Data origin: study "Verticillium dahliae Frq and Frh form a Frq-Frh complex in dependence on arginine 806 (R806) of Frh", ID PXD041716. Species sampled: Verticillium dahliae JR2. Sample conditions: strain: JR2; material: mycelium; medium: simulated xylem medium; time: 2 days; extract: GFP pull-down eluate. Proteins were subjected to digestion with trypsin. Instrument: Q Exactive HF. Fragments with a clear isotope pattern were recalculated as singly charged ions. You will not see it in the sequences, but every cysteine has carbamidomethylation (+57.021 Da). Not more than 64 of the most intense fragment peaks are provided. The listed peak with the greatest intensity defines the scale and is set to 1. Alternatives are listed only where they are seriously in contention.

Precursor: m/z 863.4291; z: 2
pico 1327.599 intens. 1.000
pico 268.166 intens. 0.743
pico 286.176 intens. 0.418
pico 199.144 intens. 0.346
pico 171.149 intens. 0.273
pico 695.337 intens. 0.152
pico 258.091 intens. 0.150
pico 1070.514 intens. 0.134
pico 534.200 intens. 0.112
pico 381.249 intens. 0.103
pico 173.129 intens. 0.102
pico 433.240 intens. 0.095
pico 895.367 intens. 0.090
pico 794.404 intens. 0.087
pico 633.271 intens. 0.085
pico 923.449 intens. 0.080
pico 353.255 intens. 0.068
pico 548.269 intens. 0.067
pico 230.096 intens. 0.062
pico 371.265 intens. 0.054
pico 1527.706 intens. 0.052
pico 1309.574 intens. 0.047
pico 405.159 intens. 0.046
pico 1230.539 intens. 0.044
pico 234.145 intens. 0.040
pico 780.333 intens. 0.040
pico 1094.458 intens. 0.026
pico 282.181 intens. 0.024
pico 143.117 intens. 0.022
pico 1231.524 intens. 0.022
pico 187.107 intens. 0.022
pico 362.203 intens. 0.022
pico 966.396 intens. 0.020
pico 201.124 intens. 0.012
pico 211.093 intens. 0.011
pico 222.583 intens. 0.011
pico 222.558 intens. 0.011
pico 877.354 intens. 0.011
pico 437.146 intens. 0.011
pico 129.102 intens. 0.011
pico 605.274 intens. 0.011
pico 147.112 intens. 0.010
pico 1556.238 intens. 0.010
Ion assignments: 1327.599 [y11] | 268.166 [b3-H2O] | 286.176 [b3] | 199.144 [b2] | 171.149 [a2] | 695.337 [y6] | 258.091 [int(PC)] | 1070.514 [y9] | 534.200 [int(PCFE)] | 381.249 [b4-H2O] | 173.129 [int(SI-CO)] | 433.240 [y4] | 794.404 [y7] | 633.271 [int(PCFEV)] | 923.449 [y8] | 548.269 [y5] | 230.096 [int(PC-CO)] | 1527.706 [y13] | 405.159 [int(PCF)] | 1230.539 [y10] | 234.145 [y2] | 780.333 [int(PCFEVF)] | 187.107 [int(VS)] | 362.203 [y3] | 201.124 [int(SI)] | 437.146 [int(CFE)] | 129.102 [y1-H2O] | 147.112 [y1]
Call: VVSIPCFEVFDAQSK
Estimated confidence: 99%
Other candidates: nothing close
Theoretical neutral mass: 1724.8444 Da
Precursor mass error: -0.4 ppm
Explained intensity: 91%
Backbone bonds with an ion: 13 of 14
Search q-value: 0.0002
From protein: Transketolase (BJF96_g2608, A0A2J8FS45)
Neutral mass: 1724.844 Da
Order not fixed by the main ion series: none